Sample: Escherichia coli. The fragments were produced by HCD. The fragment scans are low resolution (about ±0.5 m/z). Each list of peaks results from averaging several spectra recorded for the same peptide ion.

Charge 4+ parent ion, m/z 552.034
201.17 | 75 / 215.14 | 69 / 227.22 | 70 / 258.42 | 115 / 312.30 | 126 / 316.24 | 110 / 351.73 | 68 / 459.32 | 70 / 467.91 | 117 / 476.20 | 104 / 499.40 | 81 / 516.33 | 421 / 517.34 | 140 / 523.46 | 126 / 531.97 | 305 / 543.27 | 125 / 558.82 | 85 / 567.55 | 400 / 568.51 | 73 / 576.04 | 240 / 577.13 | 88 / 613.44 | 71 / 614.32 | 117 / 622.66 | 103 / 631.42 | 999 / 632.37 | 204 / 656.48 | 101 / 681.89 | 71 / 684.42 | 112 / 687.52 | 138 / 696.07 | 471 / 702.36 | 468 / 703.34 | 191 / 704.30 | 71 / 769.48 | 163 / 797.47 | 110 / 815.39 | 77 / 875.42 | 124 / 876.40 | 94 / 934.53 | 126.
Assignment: KAAIDNAIHQAQELAN(deam)GFHR
Estimated confidence: secure, 99%
Mods: deamidation on N16 | Molecular formula: C95H149N31O30 | Theoretical neutral mass: 2204.1087 Da | Share of listed intensity explained: 70% | Cleavages seen: 11 of 19 | From protein: Uncharacterized protein YggE (yggE, P0ADS6) | Organism: Escherichia coli | Stretches of unproven order: K1-D5, I8-H9, Q10-A11, Q12-E13, H19-R20
Ions assigned: 312.30 y2, 459.32 y3, 516.33 y4, 316.24 y5(2+), 702.36 y6, 351.73 y6(2+), 815.39 y7, 499.40 b5, 613.44 b6, 684.42 b7, 934.53 b9, 467.91 b9(2+), 567.55 b11(2+), 696.07 b13(2+), 614.32 y5-17, 769.48 a8, 531.97 b10(2+) or y14(3+), 631.42 y5 or b12(2+), 797.47 b8 or y7-18, 517.34 y4 13C, 703.34 y6 13C